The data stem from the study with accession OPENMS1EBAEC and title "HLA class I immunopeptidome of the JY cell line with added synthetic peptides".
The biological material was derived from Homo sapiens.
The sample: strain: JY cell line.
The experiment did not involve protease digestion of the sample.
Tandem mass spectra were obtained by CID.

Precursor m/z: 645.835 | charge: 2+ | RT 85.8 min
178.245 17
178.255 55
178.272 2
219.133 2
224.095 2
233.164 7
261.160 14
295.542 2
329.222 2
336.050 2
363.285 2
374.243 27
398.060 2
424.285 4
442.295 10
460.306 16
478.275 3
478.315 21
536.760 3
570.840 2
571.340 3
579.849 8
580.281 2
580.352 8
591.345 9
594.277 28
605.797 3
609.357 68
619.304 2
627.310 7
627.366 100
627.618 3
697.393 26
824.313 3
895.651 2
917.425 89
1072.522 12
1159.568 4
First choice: FLLPPEPDYSL
Posterior probability: 99%
Cleavages seen: 5 of 10
Assignments:
219.133  y2
233.164  a2
261.160  b2
374.243  b3
594.277  y5
697.393  b6
917.425  y8
1159.568  b10